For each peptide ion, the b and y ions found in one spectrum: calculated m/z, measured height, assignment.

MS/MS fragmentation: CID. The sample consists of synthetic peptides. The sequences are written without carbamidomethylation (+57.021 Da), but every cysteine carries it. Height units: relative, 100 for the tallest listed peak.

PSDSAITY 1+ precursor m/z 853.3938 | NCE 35
300.119 35 b3+
387.151 16 b4+
458.188 51 b5+
554.282 3 y5+
571.272 100 b6+
672.320 57 b7+

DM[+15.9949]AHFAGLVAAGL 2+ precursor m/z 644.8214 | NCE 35
189.123 2 y2+
260.160 7 y3+
331.198 13 y4+
430.266 12 y5+
471.166 2 b4+
479.726 6 b9++
513.790 14 y11++
515.245 53 b10++
543.350 9 y6+
550.763 93 b11++
579.274 100 b12++
587.308 4 y12++
600.372 10 y7+
618.234 12 b5+
689.271 4 b6+
746.293 2 b7+
818.477 2 y9+
859.377 17 b8+
958.445 29 b9+
1026.573 2 y11+
1029.482 21 b10+
1100.519 6 b11+
1157.541 3 b12+

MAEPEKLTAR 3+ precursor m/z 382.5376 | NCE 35
175.119 8 y1+
203.085 8 b2+
230.648 2 y4++
246.156 2 y2+
294.695 2 y5++
332.127 5 b3+
347.204 5 y3+
359.216 2 y6++
407.743 45 y7++
460.288 4 y4+
472.264 21 y8++
507.783 100 y9++
558.223 1 b5+
814.478 1 y7+

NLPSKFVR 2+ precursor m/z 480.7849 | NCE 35
175.119 1 y1+
228.134 10 b2+
325.187 1 b3+
367.221 100 y6++
393.729 1 b7++
421.256 4 y3+
423.763 9 y7++
549.351 2 y4+
636.383 4 y5+
733.436 79 y6+

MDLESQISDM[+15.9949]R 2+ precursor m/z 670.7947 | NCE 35
247.075 8 b2+
322.154 18 y2+
360.159 13 b3+
426.698 2 y7++
437.181 19 y3+
489.201 24 b4+
491.219 1 y8++
524.213 100 y4+
547.761 26 y9++
576.233 9 b5+
605.274 5 y10++
637.297 49 y5+
704.292 20 b6+
765.356 24 y6+
817.376 51 b7+
852.388 89 y7+
904.408 12 b8+
981.431 29 y8+
1019.435 11 b9+
1094.515 9 y9+
1166.470 4 b10+
1209.542 3 y10+

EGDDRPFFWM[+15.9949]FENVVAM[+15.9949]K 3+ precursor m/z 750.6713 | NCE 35
294.148 12 y2+
335.643 1 b6++
339.186 19 y6++
365.185 39 y3+
403.707 3 y7++
409.177 1 b7++
417.125 3 b4+
464.254 45 y4+
477.242 9 y8++
482.712 6 b8++
550.759 19 y9++
563.322 14 y5+
573.226 13 b5+
575.751 16 b9++
643.799 30 y10++
649.269 59 b10++
670.279 6 b6+
677.365 57 y6+
717.333 29 y11++
722.803 74 b11++
787.324 19 b12++
790.867 7 y12++
806.408 43 y7+
817.348 9 b7+
839.394 23 y13++
844.346 19 b13++
893.880 57 b14++
917.444 13 y14++
943.414 58 b15++
953.476 100 y8+
964.416 22 b8+
974.958 9 y15++
978.933 12 b16++
1032.471 13 y16++
1052.451 25 b17++
1060.982 6 y17++
1100.511 33 y9+
1150.495 25 b9+
1286.591 6 y10+
1297.531 6 b10+

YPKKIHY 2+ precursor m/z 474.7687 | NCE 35
182.081 9 y1+
261.123 7 b2+
319.140 7 y2+
344.711 25 y5++
384.232 97 b6++
389.218 3 b3+
393.237 100 y6++
432.224 5 y3+
517.313 2 b4+
560.319 9 y4+
630.397 4 b5+
688.414 15 y5+
767.456 11 b6+
785.467 9 y6+

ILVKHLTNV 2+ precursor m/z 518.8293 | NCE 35
227.175 42 b2+
232.129 20 y2+
326.244 7 b3+
333.177 13 y3+
356.211 3 y6++
403.268 6 b7++
405.745 57 y7++
446.261 11 y4+
454.339 5 b4+
460.290 91 b8++
462.287 44 y8++
583.320 17 y5+
591.398 3 b5+
704.482 29 b6+
711.415 40 y6+
805.529 41 b7+
810.483 100 y7+
919.572 2 b8+
923.567 4 y8+

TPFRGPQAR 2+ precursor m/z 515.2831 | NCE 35
175.119 29 y1+
199.108 5 b2+
246.156 9 y2+
328.679 9 b6++
342.699 16 y6++
346.176 7 b3+
374.215 2 y3+
392.709 5 b7++
416.233 30 y7++
428.227 11 b8++
464.759 38 y8++
471.267 29 y4+
502.277 45 b4+
528.289 100 y5+
559.299 9 b5+
656.352 4 b6+
684.390 5 y6+
784.410 27 b7+
831.458 2 y7+
855.447 48 b8+